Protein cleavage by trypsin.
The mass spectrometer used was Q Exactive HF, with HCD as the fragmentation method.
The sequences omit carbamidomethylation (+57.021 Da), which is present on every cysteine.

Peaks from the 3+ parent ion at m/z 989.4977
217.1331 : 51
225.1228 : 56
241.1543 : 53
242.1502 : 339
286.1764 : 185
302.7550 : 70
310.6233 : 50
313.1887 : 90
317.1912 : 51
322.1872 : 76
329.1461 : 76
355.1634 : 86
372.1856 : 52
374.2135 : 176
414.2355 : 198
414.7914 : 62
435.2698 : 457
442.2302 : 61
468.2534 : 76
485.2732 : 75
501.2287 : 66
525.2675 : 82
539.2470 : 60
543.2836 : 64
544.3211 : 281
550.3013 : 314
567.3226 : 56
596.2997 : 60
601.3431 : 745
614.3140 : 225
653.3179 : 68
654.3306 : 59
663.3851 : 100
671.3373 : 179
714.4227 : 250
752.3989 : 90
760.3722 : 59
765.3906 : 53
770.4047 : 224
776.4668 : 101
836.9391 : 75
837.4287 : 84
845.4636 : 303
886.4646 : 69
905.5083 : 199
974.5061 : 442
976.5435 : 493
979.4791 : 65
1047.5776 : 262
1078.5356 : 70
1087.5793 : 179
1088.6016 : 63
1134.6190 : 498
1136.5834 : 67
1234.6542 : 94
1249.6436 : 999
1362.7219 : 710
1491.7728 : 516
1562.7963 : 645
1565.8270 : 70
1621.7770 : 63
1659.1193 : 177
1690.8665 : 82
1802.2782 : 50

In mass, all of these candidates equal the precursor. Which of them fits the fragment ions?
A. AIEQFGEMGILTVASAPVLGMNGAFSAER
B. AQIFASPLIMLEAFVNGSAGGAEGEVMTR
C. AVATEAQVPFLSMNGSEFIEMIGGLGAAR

The answer is C, AVATEAQVPFLSMNGSEFIEMIGGLGAAR. Matching b and y ions: 1 for A, 2 for B and 14 for C.

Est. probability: 98%
Peak identities: b3+ (242.1502), internal LGAA (313.1887), y3+ (317.1912), internal EAQ (329.1461), y4+ (374.2135), b6-H2O+ (525.2675), b6+ (543.2836), y6+ (544.3211), y7+ (601.3431), b7-H2O+ (653.3179), b7+ (671.3373), y8+ (714.4227), b8-H2O+ (752.3989), b8+ (770.4047), y9+ (845.4636), y10+ (974.5061), y11+ (1087.5793), y12+ (1234.6542), y16+ (1621.7770)
Probably co-isolated: TAIQAEIDSAAELIDFIR, charge 2, m/z 988.53; its peaks: b3+ (286.1764), b4+ (414.2355), y3+ (435.2698), b5+ (485.2732), b6+ (614.3140), y5+ (663.3851), y6+ (776.4668), y7+ (905.5083), y8+ (976.5435), y9+ (1047.5776), y10+ (1134.6190), y11+ (1249.6436), y12+ (1362.7219), y13+ (1491.7728), y14+ (1562.7963), y15+ (1690.8665)